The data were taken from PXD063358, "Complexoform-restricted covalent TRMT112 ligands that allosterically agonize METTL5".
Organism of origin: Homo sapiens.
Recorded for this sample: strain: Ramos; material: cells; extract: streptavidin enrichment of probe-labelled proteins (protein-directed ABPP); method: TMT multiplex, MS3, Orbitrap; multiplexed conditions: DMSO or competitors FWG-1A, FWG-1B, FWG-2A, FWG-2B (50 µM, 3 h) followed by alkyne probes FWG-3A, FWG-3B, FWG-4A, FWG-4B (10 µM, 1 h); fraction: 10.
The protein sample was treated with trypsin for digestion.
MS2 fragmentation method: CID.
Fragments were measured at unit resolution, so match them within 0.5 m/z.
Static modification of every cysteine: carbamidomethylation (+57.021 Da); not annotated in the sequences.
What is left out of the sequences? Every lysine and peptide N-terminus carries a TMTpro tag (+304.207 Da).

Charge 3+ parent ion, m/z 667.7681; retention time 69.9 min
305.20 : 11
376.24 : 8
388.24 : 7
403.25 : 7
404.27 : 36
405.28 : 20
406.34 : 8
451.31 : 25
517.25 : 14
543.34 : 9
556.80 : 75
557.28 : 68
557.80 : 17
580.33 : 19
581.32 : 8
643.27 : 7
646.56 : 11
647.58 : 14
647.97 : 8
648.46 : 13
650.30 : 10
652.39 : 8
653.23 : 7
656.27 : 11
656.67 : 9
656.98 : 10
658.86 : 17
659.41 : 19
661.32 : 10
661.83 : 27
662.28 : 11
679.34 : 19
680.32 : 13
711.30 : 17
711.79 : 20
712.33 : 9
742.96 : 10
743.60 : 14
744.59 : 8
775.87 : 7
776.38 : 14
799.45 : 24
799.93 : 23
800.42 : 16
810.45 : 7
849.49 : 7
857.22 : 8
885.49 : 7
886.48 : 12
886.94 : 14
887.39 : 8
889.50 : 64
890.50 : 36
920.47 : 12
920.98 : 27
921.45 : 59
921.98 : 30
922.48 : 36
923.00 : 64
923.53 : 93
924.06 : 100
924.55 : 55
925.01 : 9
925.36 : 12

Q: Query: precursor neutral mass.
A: It comes to 2000.282 Da, via (m/z − 1.00728) × 3.

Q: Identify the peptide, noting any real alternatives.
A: VIYKPIVEK
Conf.: very high
Competing matches: nothing close

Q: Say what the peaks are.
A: a1 at 376.24; b1 at 404.27; y1 at 451.31; b2 at 517.25; b4 2+ at 556.80; y2 at 580.33; y2 iso1 at 581.32; y6 2+ or y3-H2O at 661.32; y3 at 679.34; y7 2+ at 742.96; b8 2+ at 775.87; y8 2+ at 799.45; y5 at 889.50; y5 iso1 at 890.50

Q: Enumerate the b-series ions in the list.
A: b1, b2, b4 and b8.

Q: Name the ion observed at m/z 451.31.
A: Peak at m/z 451.31, assigned y1: the last residue (K), charge 1+.

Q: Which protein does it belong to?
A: N-acetyltransferase ESCO2 (ESCO2, Q56NI9), residues 170 to 178.

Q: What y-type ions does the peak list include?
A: y1, y2, y3, y5, y7 and y8.